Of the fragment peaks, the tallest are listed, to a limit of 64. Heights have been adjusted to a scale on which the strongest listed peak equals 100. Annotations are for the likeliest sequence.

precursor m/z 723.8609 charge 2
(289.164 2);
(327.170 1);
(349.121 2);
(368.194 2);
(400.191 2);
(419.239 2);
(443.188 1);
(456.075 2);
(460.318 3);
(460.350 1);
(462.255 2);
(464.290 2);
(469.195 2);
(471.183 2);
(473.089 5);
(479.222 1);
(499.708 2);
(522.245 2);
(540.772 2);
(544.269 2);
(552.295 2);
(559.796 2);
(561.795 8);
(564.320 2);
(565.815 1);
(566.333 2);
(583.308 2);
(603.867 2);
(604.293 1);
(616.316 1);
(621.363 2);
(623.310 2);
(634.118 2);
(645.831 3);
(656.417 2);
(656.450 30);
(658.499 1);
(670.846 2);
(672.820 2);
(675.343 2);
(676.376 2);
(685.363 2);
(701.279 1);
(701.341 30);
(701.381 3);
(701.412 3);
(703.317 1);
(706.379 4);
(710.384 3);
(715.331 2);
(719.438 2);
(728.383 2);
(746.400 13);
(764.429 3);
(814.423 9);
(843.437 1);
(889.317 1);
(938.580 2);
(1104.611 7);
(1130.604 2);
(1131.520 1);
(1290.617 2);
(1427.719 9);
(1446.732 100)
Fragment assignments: 289.164: y3 +GGR; 604.293: y8; 701.341: y9 +P; 814.423: y10 +I; 1130.604: y13 +TSK; 1290.617: y14 +C[Carbamidomethyl]; 645.831: y14(2+); 746.400: b6; 843.437: b7 +P; 728.383: b6-H2O; 1446.732: precursor
Leading candidate: [Carbamidomethyl]-VC[Carbamidomethyl]TSKIPSGGGGGGR, probability 0.35
Observed mass: 1445.707 Da

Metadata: Sample species: Arabidopsis thaliana. Sample details: material: seedlings; time: 10 days; extract: anti-GFP immunoprecipitation. Peptides were produced with trypsin as the protease. MS instrument: timsTOF Pro | fragmentation: CID.